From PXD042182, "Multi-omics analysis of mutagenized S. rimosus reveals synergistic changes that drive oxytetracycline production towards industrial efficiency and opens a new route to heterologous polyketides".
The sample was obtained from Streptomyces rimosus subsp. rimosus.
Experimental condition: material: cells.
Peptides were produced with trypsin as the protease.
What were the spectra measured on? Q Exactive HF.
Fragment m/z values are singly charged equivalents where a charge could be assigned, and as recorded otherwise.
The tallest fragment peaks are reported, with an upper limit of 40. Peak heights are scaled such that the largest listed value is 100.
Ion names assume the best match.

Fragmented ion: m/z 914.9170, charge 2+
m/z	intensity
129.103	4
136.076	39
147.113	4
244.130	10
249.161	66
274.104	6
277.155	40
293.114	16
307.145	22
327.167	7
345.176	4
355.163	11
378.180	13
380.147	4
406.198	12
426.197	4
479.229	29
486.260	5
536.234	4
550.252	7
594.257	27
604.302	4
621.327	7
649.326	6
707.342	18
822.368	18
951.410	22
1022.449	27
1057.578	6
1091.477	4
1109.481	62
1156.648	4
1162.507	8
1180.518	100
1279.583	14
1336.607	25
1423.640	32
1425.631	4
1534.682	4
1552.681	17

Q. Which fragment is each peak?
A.
147.113 y1 +K
307.145 y2 +C[Carbamidomethyl]
378.180 y3 +A
479.229 y4 +T
594.257 y5 +D
707.342 y6 +I
822.368 y7 +D
951.410 y8 +E
1022.449 y9 +A
1109.481 y10 +S
1180.518 y11 +A
1279.583 y12 +V
1336.607 y13 +G
1423.640 y14 +S
1552.681 y15 +E
277.155 b2 +LY
406.198 b3 +E
550.252 b5 +SG
649.326 b6 +V
129.103 y1-H2O
1091.477 y10-H2O
1162.507 y11-H2O
1534.682 y15-H2O
249.161 a2
621.327 a6
244.130 int SGV
274.104 int ESG
293.114 int YE
380.147 int YES
136.076 Imm-Y

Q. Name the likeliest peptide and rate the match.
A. LYESGVASAEDIDTAC[Carbamidomethyl]K
How sure: secure

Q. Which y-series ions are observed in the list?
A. y1, y2, y3, y4, y5, y6, y7, y8, y9, y10, y11, y12, y13, y14 and y15.

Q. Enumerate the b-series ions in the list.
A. b2, b3, b5 and b6.

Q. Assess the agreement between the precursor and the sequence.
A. The expected m/z is 914.9171, making the error -0.1 ppm.

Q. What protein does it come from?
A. 3-hydroxybutyryl-CoA dehydrogenase (fadB2, A0ABY3YYU1), residues 203 to 219.